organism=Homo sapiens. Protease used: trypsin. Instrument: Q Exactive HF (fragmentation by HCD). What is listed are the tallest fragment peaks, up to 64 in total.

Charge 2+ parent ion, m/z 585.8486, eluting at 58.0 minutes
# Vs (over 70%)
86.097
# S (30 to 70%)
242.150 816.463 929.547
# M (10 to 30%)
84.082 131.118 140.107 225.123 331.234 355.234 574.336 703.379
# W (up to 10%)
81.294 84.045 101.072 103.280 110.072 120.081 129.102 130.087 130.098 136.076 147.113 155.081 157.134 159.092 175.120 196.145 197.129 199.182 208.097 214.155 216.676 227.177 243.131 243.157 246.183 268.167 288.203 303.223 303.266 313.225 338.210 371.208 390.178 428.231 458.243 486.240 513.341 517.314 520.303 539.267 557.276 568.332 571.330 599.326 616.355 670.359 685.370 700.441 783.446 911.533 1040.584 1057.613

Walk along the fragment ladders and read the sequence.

Precursor (2+) at m/z 585.8486: neutral mass 1169.683 Da.

Stepping through the y ions from the C-terminus, beginning from water plus a proton (19.018):
y1 147.113: +128.095 = K
y(n) 331.234: +184.121 = a mass that would fit A + L/I
y(n) 517.314: +186.080 = W
y(n) 574.336: +57.022 = G
y(n) 703.379: +129.043 = E
y(n) 816.463: +113.084 = L/I
y(n) 929.547: +113.084 = L/I
y(n) 1057.613: +128.066 = Q
Mass difference, last y ion to MH+: 113.08 = L/I

b-ion series, N-terminus onward, starting at 1.007 (a proton):
b2 242.150: +241.143 = a mass that would fit L/I + Q
b3 355.234: +113.084 = L/I

The steps fix LQLLEGW[184.121]K, where a mass stands for residues that they leave open. Each L may be isoleucine.

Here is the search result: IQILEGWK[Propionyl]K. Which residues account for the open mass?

Gap 184.121 -> K[Propionyl] (184.121)
Total: 1169.681 Da calculated, 1169.683 Da from the precursor.

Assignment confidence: very likely
Assigned peaks: 147.113: y(1), 331.234: y(2), 517.314: y(3), 574.336: y(4), 703.379: y(5), 816.463: y(6), 929.547: y(7), 1057.613: y(8), 242.150: b(2), 355.234: b(3), 129.102: y(1)-H2O, 130.087: y(1)-NH3, 313.225: y(2)-H2O, 685.370: y(5)-H2O, 911.533: y(7)-H2O, 1040.584: y(8)-NH3, 520.303: y(8)-H2O++, 225.123: b(2)-NH3, 338.210: b(3)-NH3, 214.155: a(2), 199.182: int(IL-CO), 227.177: int(IL), 371.208: int(WK[Propionyl]), 428.231: int(GWK[Propionyl]), 557.276: int(EGWK[Propionyl]), 84.045: immonium E-H2O, 84.082: immonium K-NH3, 86.097: immonium L/I, 101.072: immonium Q, 159.092: immonium W